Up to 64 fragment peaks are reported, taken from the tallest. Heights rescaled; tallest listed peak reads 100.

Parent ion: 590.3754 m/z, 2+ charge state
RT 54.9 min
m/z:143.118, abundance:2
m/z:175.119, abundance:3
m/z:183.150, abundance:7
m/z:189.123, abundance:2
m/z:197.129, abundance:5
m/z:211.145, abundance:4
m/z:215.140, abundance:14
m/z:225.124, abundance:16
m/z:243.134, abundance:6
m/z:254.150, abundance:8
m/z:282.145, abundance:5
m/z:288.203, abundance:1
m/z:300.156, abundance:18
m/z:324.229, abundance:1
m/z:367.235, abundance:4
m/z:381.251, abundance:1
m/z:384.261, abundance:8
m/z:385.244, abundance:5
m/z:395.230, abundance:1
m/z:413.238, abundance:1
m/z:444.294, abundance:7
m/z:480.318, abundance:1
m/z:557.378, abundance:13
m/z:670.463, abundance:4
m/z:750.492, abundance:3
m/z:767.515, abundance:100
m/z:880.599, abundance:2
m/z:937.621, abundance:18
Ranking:
* ELGLPILGVLR	0.99
Elemental formula: C55H98N14O14
Calculated mass: 1178.7387 Da
Precursor mass error: -2.1 ppm
Intensity explained: 92%
Bonds covered: 8 of 10
Source protein: 3-ketoacyl-CoA thiolase, peroxisomal (ACAA1, P09110)
Position in protein: 295-305
Species: Homo sapiens
Annotation: 175.119: y1 | 288.203: y2 | 444.294: y4 | 557.378: y5 | 670.463: y6 | 767.515: y7 | 384.261: y7++ | 880.599: y8 | 937.621: y9 | 243.134: b2 | 300.156: b3 | 413.238: b4 | 750.492: y7-NH3 | 225.124: b2-H2O | 282.145: b3-H2O | 395.230: b4-H2O | 215.140: a2 | 385.244: a4 | 183.150: internal-LP-CO | 211.145: internal-LP | 324.229: internal-LPI | 381.251: internal-LGLP | 480.318: internal-PILGV

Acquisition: The sample was obtained from Homo sapiens. The spectra were recorded with HCD fragmentation.